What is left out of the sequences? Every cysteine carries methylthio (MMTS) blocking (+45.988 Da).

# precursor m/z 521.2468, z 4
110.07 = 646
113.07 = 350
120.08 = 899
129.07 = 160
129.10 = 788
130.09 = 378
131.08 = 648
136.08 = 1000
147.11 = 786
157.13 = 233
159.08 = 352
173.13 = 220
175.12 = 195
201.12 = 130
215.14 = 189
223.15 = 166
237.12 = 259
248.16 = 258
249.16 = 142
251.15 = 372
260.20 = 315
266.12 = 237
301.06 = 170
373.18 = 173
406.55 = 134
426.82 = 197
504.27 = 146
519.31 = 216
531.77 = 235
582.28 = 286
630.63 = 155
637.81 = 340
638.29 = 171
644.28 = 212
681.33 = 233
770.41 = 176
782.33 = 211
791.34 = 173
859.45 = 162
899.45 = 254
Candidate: GTGAHGYFQTYENHSALTK (prob. 99%)
Order not shown by the fragments: G1-T2, G3-Y7, N13-H14, S15-L17
Explained peaks:
110.07: imm H
120.08: imm F
129.07: int. GA
129.10: y1-H2O
130.09: y1-NH3
131.08: a2
136.08: imm Y
147.11: y1
159.08: b2
215.14: int. LT
248.16: y2
266.12: int. GAH
519.31: y5
531.77: y9^2+
582.28: y10^2+
637.81: y11-NH3^2+
644.28: b7
770.41: y7
782.33: b14^2+
791.34: b8
899.45: y8

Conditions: Cleavage enzyme: trypsin. The instrument in this experiment was Orbitrap Exploris 480; ions were fragmented by HCD.